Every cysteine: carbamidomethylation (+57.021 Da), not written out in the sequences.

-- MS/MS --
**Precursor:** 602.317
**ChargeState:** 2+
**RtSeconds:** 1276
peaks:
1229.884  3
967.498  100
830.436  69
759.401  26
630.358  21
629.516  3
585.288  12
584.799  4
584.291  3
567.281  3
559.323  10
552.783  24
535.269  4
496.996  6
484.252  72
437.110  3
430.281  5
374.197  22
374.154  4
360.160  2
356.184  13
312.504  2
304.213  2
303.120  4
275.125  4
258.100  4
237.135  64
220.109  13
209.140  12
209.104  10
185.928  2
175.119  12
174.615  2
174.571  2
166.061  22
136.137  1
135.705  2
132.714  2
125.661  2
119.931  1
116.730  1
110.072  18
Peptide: VHHAEAEALAR [99%]
Chemical formula: C51H82N18O16 | Monoisotopic mass: 1202.6156 Da | Measured neutral mass: 1202.619 Da | Residues whose order the peaks leave open: A8-A10
What each peak is:
ion	m/z
y1	175.12
y4	430.28
y5	559.32
y6	630.36
y7	759.40
y8	830.44
y9	967.50
y9 2+	484.25
y10 2+	552.78
b2	237.14
b3	374.20
b3-H2O	356.18
a2	209.14
internal-HA	209.10
internal-HH	275.13
Imm-H	110.07

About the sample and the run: The sample was sourced from Homo sapiens. Fragmented using HCD.